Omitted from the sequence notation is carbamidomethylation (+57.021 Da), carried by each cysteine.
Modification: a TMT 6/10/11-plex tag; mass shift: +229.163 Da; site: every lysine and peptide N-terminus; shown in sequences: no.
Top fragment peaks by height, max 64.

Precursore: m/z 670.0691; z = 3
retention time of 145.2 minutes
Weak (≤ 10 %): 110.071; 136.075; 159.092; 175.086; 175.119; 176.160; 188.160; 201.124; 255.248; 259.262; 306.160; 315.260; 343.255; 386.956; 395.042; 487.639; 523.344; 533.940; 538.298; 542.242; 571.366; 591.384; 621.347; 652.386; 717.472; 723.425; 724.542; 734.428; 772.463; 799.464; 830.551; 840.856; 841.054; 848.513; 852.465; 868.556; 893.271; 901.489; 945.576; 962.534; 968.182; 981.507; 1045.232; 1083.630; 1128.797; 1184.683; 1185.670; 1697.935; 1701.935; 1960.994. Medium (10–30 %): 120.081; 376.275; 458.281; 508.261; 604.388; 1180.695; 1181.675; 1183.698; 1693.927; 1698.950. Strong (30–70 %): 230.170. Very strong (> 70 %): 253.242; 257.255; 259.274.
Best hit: IDIVKEEAEFK
Confidence in the match: 99%
Modifications: only the fixed ones; Chemical formula: C84[13C]12H157N16[15N]3O26; Theoretical neutral mass: 2007.1861 Da; Intensity explained: 23%; Backbone bonds with an ion: 9 of 10; Order not fixed by the main ion series: V4-K5
Peaks accounted for:
mz,ion
376.28,y1
523.34,y2
652.39,y3
723.43,y4
852.47,y5
981.51,y6
343.26,b1
458.28,b2
571.37,b3
734.43,b9-H2O++
315.26,a1
120.08,F immonium
230.17,intact tag

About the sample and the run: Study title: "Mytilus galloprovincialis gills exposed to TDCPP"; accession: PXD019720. The sample was sourced from Mytilus galloprovincialis. Experimental condition: run type: fraction series; material: gills; mixed conditions: control, solvent control (acetone) and TDCPP 10 µg/L at 7 and 28 days; extract: high pH reversed-phase peptide fraction; fraction: fraction 4. The peptides result from digestion with trypsin. The instrument was LTQ Orbitrap Elite.